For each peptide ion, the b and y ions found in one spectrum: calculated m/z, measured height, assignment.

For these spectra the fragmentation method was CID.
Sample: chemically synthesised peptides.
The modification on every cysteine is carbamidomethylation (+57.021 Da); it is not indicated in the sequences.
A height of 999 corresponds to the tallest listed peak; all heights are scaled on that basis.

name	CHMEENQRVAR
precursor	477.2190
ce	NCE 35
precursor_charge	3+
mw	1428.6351
#m/z (Th) | Relative intensity | ion
298.097 | 262 | b2+
345.224 | 48 | y3+
372.217 | 238 | y6++
429.137 | 71 | b3+
436.738 | 214 | y7++
465.166 | 380 | b7++
501.326 | 357 | y4+
558.180 | 71 | b4+
566.780 | 999 | y9++
628.269 | 48 | b10++
635.309 | 71 | y10++
687.223 | 48 | b5+

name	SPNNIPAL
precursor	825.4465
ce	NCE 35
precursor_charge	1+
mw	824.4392
#m/z (Th) | Relative intensity | ion
300.192 | 40 | y3+
413.276 | 100 | y4+
526.262 | 999 | b5+
623.315 | 10 | b6+
694.352 | 60 | b7+

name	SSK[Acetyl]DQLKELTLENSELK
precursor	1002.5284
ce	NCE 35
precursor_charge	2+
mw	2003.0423
#m/z (Th) | Relative intensity | ion
345.177 | 30 | b3+
389.239 | 10 | y3+
460.204 | 110 | b4+
467.248 | 60 | y8++
476.271 | 120 | y4+
586.812 | 50 | b10++
588.262 | 90 | b5+
590.314 | 220 | y5+
643.354 | 110 | b11++
652.359 | 20 | y11++
701.346 | 400 | b6+
707.875 | 50 | b12++
708.901 | 40 | y12++
719.357 | 509 | y6+
764.896 | 60 | b13++
772.930 | 170 | y13++
808.412 | 140 | b14++
829.441 | 220 | b7+
830.444 | 250 | y14++
832.441 | 569 | y7+
872.934 | 50 | b15++
915.496 | 380 | y15++
929.476 | 140 | b16++
933.489 | 649 | y8+
958.484 | 979 | b8+
1046.573 | 639 | y9+
1071.568 | 440 | b9+
1172.616 | 230 | b10+
1175.615 | 999 | y10+
1285.700 | 360 | b11+
1303.710 | 799 | y11+
1414.742 | 300 | b12+
1416.794 | 280 | y12+
1528.785 | 110 | b13+
1544.853 | 150 | y13+
1615.817 | 80 | b14+
1659.880 | 120 | y14+
1744.860 | 130 | b15+
1829.985 | 40 | y15+
1857.944 | 90 | b16+

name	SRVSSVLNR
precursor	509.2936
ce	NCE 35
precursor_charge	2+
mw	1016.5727
#m/z (Th) | Relative intensity | ion
175.119 | 160 | y1+
244.140 | 160 | b2+
289.162 | 60 | y2+
343.209 | 30 | b3+
402.246 | 110 | y3+
430.241 | 20 | b4+
465.778 | 80 | y8++
501.314 | 999 | y4+
517.273 | 30 | b5+
588.346 | 180 | y5+
616.341 | 270 | b6+
675.378 | 450 | y6+
729.425 | 320 | b7+
774.447 | 599 | y7+
843.468 | 370 | b8+

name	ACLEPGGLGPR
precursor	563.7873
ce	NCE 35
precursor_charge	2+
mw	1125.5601
#m/z (Th) | Relative intensity | ion
232.075 | 170 | b2+
329.193 | 60 | y3+
345.159 | 130 | b3+
474.202 | 490 | b4+
499.299 | 10 | y5+
528.269 | 50 | y10++
556.320 | 20 | y6+
653.373 | 999 | y7+
782.416 | 340 | y8+
798.381 | 60 | b8+
855.403 | 10 | b9+
895.500 | 370 | y9+